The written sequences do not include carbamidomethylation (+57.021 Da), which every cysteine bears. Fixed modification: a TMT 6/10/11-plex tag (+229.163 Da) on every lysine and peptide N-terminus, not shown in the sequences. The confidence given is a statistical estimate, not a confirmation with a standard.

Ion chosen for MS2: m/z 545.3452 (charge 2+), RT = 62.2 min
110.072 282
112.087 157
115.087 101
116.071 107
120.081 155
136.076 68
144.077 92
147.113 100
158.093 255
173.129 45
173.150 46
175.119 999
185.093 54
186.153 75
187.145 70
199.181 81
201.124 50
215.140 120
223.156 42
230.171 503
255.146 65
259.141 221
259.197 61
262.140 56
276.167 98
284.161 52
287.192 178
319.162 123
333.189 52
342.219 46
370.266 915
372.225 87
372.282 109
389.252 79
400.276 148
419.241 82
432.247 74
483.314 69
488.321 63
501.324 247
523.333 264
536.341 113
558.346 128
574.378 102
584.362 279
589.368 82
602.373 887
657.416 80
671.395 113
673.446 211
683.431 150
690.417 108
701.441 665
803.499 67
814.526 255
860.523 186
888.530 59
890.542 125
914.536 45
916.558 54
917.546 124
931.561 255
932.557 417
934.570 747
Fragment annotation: 175.119 [y1]; 602.373 [b4]; 701.441 [b5]; 230.171 [cleaved tag]; 584.362 [b4-H2O]; 814.526 [b6]; 158.093 [y1-NH3]; 501.324 [b3]; 259.141 [y2-NH3]; 673.446 [a5]; 287.192 [b1]; 112.087 [imm R-NH3]; 683.431 [b5-H2O]; 400.276 [b2]; 215.140 [internal LT]; 536.341 [precursor-H2O(2+)]; 372.282 [a2]; 690.417 [y6]; 574.378 [a4]; 276.167 [y2]; 372.225 [y3-NH3]; 589.368 [y5]; 389.252 [y3]; 187.145 [internal LT-CO]; 483.314 [b3-H2O]; 803.499 [y7]; 488.321 [y4]; 259.197 [a1]; 201.124 [internal TV]; 173.129 [internal TV-CO]
Leading candidate: GLTTVLTR (0.99)
Modifications: only the fixed ones; Monoisotopic mass: 1088.6756 Da; Error: +0.2 ppm; Backbone bonds with an ion: 7 of 7; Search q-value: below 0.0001; Species: Drosophila melanogaster; Order not shown by the fragments: none

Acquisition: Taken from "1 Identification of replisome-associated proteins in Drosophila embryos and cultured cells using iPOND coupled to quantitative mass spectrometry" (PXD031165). Material from Drosophila melanogaster was analysed. iPOND (isolation of proteins on nascent DNA) coupled to TMT quantitative proteomics was used to identify replication fork-associated proteins in post-MZT Drosophila embryos and cultured S2 cells. EdU pulse-labelled samples were compared with thymidine chase controls across biological replicates multiplexed in one TMT experiment per system. Sample details: extract: iPOND streptavidin pull-down of EdU-labelled nascent chromatin; multiplexed conditions: EdU pulse and thymidine chase replicates. Proteolysis: trypsin. Fragmentation | HCD.